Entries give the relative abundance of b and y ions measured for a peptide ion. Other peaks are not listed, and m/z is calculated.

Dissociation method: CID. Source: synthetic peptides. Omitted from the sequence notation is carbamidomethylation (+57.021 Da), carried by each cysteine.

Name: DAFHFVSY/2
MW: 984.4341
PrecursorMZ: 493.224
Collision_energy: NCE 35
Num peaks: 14
182.08 410 y1
187.07 30 b2
269.11 769 y2
368.18 10 y3
400.19 10 y6 2+
402.69 70 b7 2+
435.71 10 y7 2+
471.20 50 b4
515.25 20 y4
618.27 30 b5
652.31 10 y5
717.34 999 b6
799.38 70 y6
804.37 589 b7

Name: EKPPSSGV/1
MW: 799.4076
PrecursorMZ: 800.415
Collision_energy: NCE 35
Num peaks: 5
446.22 30 y5
543.28 999 y6
626.31 20 b6
671.37 10 y7
683.34 10 b7

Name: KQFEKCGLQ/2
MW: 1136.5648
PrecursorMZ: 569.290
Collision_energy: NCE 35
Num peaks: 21
257.16 70 b2
260.16 40 y2
303.16 10 y5 2+
317.18 30 y3
331.19 150 b5 2+
367.68 20 y6 2+
404.23 90 b3
439.71 40 b7 2+
441.21 30 y7 2+
477.21 190 y4
496.26 999 b8 2+
505.24 180 y8 2+
533.27 210 b4
605.31 260 y5
661.37 170 b5
734.35 200 y6
821.40 40 b6
878.42 50 b7
881.42 909 y7
991.50 639 b8
1009.48 460 y8

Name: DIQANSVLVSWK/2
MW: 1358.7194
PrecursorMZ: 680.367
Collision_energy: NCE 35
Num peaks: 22
229.12 50 b2
333.19 100 y2
357.18 110 b3
420.22 999 y3
428.21 110 b4
502.28 10 y9 2+
519.29 280 y4
542.26 60 b5
566.31 649 y10 2+
622.85 20 y11 2+
629.29 70 b6
632.38 240 y5
728.36 70 b7
731.45 100 y6
818.48 140 y7
841.44 140 b8
932.52 250 y8
940.51 609 b9
1003.56 300 y9
1027.54 80 b10
1131.62 100 y10
1213.62 30 b11

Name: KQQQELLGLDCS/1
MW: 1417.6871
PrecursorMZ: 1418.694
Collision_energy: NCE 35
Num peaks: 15
513.28 20 b4
551.21 20 y5
642.32 70 b5
664.30 40 y6
755.40 160 b6
777.38 40 y7
868.49 529 b7
906.42 10 y8
925.51 140 b8
1034.48 30 y9
1038.59 569 b9
1153.62 999 b10
1162.54 40 y10
1290.60 100 y11
1313.65 340 b11

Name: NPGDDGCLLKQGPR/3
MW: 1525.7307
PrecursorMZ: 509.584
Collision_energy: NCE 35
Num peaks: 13
212.10 53 b2
293.18 105 y5 2+
329.19 79 y3
349.72 79 y6 2+
406.26 53 y7 2+
457.25 158 y4
514.79 447 y9 2+
572.30 131 y10 2+
585.35 53 y5
629.81 368 y11 2+
658.32 999 y12 2+
698.43 53 y6
706.85 79 y13 2+

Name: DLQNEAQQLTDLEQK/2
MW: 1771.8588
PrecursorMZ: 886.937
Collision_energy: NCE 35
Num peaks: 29
275.17 66 y2
357.18 44 b3
404.21 209 y3
471.22 44 b4
487.76 33 y8 2+
517.30 274 y4
587.31 33 y10 2+
600.26 274 b5
632.33 571 y5
651.83 55 y11 2+
671.30 209 b6
708.85 77 y12 2+
733.37 999 y6
772.88 406 y13 2+
799.36 241 b7
829.42 209 y14 2+
846.46 746 y7
927.42 263 b8
974.52 483 y8
1040.50 538 b9
1102.57 450 y9
1141.55 351 b10
1173.61 549 y10
1256.58 198 b11
1302.65 198 y11
1369.66 527 b12
1416.70 263 y12
1498.70 274 b13
1626.76 187 b14

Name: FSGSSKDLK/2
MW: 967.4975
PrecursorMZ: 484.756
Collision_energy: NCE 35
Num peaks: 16
147.11 20 y1
235.11 60 b2
260.20 769 y2
339.20 20 y6 2+
367.71 60 y7 2+
411.22 50 y8 2+
411.70 70 b8 2+
466.19 100 b5
503.32 20 y4
590.35 50 y5
594.29 30 b6
677.38 20 y6
709.32 999 b7
734.40 160 y7
821.44 20 y8
822.40 90 b8